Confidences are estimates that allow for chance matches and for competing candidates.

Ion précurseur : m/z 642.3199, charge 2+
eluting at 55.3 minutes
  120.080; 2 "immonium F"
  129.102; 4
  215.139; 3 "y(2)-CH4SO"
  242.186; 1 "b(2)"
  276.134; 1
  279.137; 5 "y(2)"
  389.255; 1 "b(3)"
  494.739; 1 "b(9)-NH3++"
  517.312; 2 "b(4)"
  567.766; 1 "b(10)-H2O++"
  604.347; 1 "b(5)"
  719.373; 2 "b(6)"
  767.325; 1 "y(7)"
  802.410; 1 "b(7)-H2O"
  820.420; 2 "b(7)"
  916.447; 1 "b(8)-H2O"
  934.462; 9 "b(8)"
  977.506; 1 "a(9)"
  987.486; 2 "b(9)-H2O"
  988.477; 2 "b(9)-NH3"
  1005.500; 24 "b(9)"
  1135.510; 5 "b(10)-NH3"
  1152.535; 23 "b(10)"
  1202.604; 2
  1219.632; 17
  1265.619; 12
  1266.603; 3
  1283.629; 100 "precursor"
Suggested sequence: KLFQSDTNAM(ox)L (high, 99%)
Formula: C55H90N14O19S; Mass error: +2.0 ppm; Intensity explained: 83%; Precursor neutral mass: 1282.625 Da; Residues whose order the peaks leave open: K1-L2

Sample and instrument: The sample under study is from Homo sapiens. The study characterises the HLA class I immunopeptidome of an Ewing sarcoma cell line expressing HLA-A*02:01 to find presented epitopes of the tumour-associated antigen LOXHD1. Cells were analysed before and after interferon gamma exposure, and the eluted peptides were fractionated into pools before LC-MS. The sample: run type: fraction series; strain: SK-N-MC expressing HLA-A*02:01; material: cells; health: Ewing sarcoma; treatment: untreated; extract: HLA class I peptides (bb7.2 immunoprecipitation); fraction: 2. A protease was not used on the sample before the peptides were measured. Tandem mass spectra were obtained on Orbitrap Fusion.